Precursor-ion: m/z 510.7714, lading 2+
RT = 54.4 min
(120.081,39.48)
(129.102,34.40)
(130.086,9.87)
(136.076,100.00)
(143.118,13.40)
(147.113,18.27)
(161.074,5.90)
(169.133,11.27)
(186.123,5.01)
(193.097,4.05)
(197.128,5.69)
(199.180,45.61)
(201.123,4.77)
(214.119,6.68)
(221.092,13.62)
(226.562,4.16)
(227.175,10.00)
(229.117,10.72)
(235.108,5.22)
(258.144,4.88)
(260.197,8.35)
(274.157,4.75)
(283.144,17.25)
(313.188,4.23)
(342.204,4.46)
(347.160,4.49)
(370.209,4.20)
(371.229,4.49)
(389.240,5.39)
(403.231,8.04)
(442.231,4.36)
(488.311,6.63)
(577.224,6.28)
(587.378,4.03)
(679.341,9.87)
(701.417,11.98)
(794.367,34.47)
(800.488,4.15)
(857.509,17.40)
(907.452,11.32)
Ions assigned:
120.081  imm. F
129.102  y1-H2O
130.086  y1-NH3
147.113  y1
199.180  a2
201.123  y2-NH3
227.175  b2
342.204  b3
403.231  y4
679.341  y6
794.367  y7
907.452  y8
Proposed peptide: LLDFENAAK
P(correct): 99%
Could also be: n/a
Modified residues: none; Formula: C46H73N11O15; Theoretical neutral mass: 1019.5288 Da; Explained intensity: 44%; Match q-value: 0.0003; Protein match: UvrABC system protein C (uvrC, H9UB51); Residues: 210-218; Neutral mass: 1019.528 Da

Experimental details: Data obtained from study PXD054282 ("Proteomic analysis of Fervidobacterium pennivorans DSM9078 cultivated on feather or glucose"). This one is from Fervidobacterium pennivorans DSM 9078. Sample conditions: strain: DSM 9078; genome: CP003260. The digesting enzyme was trypsin. Instrument for these spectra: Orbitrap Exploris 480.